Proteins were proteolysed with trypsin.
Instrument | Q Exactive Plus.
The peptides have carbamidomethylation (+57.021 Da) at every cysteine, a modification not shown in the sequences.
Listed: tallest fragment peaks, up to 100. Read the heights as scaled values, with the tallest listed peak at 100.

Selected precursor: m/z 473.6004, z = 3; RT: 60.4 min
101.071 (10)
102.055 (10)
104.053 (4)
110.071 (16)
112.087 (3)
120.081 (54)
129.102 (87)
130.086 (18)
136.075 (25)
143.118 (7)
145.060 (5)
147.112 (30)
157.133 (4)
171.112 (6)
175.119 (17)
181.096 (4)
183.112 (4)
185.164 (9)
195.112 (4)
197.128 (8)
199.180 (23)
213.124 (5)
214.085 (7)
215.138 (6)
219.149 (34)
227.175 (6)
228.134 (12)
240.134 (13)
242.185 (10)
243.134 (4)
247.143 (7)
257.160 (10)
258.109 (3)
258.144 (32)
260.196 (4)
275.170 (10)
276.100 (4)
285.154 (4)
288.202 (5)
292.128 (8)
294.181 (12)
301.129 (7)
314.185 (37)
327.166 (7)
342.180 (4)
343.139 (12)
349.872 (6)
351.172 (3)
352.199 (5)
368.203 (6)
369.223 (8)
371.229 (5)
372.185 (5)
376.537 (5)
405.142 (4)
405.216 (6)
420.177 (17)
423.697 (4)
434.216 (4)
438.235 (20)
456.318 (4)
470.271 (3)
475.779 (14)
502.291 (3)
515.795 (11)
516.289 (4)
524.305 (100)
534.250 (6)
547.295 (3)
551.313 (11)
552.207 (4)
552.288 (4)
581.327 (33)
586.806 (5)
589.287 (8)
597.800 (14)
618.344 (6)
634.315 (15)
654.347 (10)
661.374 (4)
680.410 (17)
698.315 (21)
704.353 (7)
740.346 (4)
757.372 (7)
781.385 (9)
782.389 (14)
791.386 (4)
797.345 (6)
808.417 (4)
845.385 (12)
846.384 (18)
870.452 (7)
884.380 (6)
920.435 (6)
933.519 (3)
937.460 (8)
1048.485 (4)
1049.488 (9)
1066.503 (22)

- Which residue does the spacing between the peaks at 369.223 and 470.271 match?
  The spacing of 101.048 matches threonine (T), whose residue mass is 101.048.

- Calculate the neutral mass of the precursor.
  By the relation M = (m/z − 1.00728) × 3, M is 1417.779 Da.

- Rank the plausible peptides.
  SGLNPGGRPITPPR [0.99]

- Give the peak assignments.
  112.087 (imm. R-NH3); 145.060 (b2); 175.119 (y1); 240.134 (b3-H2O); 258.144 (b3); 285.154 (internal-GLN); 352.199 (y3-NH3); 368.203 (internal-PGGR); 369.223 (y3); 372.185 (b4); 470.271 (y4); 475.779 (y9(2+)); 515.795 (y10-NH3(2+)); 524.305 (y10(2+)); 581.327 (y11(2+)); 680.410 (y6); 933.519 (y9-NH3)

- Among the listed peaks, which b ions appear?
  b2, b3 and b4.